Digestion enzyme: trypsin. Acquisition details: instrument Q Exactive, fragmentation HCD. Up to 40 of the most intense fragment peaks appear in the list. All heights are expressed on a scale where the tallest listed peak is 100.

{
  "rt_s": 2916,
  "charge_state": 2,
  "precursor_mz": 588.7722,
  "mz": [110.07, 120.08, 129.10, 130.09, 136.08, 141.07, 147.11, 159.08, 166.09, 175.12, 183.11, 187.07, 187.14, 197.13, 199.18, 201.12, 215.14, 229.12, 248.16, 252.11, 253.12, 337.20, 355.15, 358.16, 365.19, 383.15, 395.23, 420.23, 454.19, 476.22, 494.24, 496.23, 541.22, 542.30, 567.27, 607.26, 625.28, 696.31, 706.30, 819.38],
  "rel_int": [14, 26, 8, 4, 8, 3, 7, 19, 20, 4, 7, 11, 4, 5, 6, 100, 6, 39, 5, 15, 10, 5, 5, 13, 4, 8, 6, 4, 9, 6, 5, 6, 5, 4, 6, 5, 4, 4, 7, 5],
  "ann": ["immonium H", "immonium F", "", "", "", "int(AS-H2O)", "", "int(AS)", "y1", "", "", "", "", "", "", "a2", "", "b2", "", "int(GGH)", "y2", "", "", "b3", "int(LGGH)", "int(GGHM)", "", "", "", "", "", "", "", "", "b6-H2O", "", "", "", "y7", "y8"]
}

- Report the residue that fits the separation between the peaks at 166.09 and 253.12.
  The step is 87.03; serine (S) has residue mass 87.03 and matches it.

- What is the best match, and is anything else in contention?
  1. DLELGGHMASF [near certain, 99%]

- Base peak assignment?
  It is a2 at m/z 201.12: the first 2 residues (DL), charge 1+, minus CO.

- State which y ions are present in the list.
  y1, y2, y7 and y8.